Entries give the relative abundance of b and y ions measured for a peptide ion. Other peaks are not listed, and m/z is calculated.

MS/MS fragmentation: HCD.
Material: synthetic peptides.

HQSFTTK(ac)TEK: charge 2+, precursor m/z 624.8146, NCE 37
147.113/0.38 y1 | 266.125/1.00 b2 | 276.155/0.18 y2 |
353.157/0.12 b3 | 377.203/0.51 y3 | 487.241/0.02 b8++ |
500.225/0.06 b4 | 547.309/0.40 y4 | 601.273/0.07 b5 |
648.356/0.32 y5 | 702.321/0.08 b6 | 749.404/0.27 y6 |
872.426/0.07 b7 | 896.472/0.19 y7 | 973.474/0.03 b8 |
983.504/0.70 y8 | 1102.516/0.02 b9 | 1111.563/0.21 y9

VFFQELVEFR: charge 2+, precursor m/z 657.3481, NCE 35
175.119/0.12 y1 | 247.144/0.55 b2 | 322.187/0.40 y2 |
394.213/0.05 b3 | 451.230/0.26 y3 | 460.745/0.01 y7++ |
522.271/0.01 b4 | 534.280/0.02 y8++ | 550.298/0.34 y4 |
651.314/0.03 b5 | 663.382/0.54 y5 | 764.398/0.01 b6 |
792.425/0.84 y6 | 920.484/0.63 y7 | 1067.552/1.00 y8 |
1214.620/0.13 y9

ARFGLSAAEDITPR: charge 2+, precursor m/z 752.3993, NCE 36
175.119/0.20 y1 | 228.146/0.14 b2 | 272.172/0.23 y2 |
373.219/0.11 y3 | 486.303/0.77 y4 | 509.751/0.03 b10++ |
601.330/0.11 y5 | 616.817/0.03 b12++ | 632.352/0.03 b6 |
703.389/0.09 b7 | 730.373/0.40 y6 | 774.426/0.09 b8 |
801.410/0.11 y7 | 872.447/0.14 y8 | 903.468/0.11 b9 |
959.479/0.29 y9 | 1018.495/1.00 b10 | 1072.563/0.06 y10 |
1129.585/0.17 y11 | 1131.579/0.06 b11 | 1232.627/0.14 b12 |
1276.653/0.20 y12